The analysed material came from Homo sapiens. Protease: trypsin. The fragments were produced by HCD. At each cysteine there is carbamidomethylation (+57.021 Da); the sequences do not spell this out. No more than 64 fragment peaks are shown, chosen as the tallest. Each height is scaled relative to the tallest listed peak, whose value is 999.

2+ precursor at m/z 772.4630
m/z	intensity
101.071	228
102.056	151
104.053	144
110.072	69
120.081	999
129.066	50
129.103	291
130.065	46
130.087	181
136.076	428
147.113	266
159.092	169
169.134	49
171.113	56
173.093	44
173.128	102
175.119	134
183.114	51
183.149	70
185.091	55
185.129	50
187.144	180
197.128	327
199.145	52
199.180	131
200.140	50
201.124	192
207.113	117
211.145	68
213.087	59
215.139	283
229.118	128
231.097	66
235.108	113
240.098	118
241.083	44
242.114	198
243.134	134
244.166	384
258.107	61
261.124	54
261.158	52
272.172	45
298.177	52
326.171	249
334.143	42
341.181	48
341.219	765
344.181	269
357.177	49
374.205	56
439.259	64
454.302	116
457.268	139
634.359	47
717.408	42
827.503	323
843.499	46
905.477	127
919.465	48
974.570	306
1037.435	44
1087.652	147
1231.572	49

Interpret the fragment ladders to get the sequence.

Given a precursor m/z of 772.4630 and a charge of 2+, the neutral mass equals 1542.911 Da.

y series | from C-terminus | start H2O + H+ (19.018):
y1 147.113: +128.095 = K
y2 244.166: +97.053 = P
y3 341.219: +97.053 = P
y4 454.302: +113.083 = L/I
y ion 827.503: +373.201 = unidentified residues
y ion 974.570: +147.067 = F
y ion 1087.652: +113.082 = L/I
From the last y ion to the intact peptide (MH+): 456.27 = unidentified residues

Reading from the N-terminal end, the b series starts at a proton (1.007):
b2 215.139: +214.132 = a mass that would fit L/I + T
b3 344.181: +129.042 = E
b4 457.268: +113.087 = L/I

Putting the steps together: (214.132 Da)ELLF(373.201 Da)LPPK. This is not a full sequence. I and L are not distinguished.

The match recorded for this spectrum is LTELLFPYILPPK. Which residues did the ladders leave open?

LT weighs 214.132, for the gap of 214.132.
PYI weighs 373.200, for the gap of 373.201.
Total: 1542.906 Da calculated, 1542.911 Da from the precursor.

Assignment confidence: confident, 99%
Peak identities: 102.056 immonium E, 120.081 immonium F, 129.103 y1-H2O, 130.087 y1-NH3, 136.076 immonium Y, 147.113 y1, 183.149 internal LP-CO, 187.144 a2, 197.128 b2-H2O, 211.145 internal LP, 213.087 internal TE-H2O, 215.139 b2, 231.097 internal TE, 243.134 internal EL, 244.166 y2, 261.124 internal PY, 261.158 internal LF, 326.171 b3-H2O, 341.219 y3, 344.181 b3, 374.205 internal PYI, 439.259 b4-H2O, 454.302 y4, 457.268 b4, 827.503 y7, 974.570 y8, 1087.652 y9